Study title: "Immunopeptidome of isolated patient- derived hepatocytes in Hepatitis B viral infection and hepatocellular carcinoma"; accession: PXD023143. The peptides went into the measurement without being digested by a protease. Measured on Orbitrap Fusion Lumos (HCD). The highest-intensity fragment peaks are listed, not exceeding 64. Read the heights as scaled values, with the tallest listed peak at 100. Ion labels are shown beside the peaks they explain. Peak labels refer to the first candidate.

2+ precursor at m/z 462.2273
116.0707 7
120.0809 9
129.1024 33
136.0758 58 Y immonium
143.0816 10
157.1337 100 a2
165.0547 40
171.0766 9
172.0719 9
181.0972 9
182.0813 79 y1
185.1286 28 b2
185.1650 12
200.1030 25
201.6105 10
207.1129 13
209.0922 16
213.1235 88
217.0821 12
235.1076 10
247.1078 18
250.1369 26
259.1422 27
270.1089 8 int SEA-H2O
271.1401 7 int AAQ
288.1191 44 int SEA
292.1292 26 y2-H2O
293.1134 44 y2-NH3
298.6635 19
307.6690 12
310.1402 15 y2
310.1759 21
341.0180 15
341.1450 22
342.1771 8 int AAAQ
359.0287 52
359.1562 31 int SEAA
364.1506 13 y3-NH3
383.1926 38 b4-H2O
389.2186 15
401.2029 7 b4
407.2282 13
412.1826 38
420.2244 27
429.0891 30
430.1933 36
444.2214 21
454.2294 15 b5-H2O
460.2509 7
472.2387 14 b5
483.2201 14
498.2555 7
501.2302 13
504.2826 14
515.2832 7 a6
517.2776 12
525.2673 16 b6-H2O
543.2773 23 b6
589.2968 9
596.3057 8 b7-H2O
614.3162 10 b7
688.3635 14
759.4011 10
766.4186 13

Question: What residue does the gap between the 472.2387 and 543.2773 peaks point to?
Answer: It works out to 71.0386, which fits alanine (A) (residue mass 71.0371).

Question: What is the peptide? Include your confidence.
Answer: AISEAAAQY
Conf.: high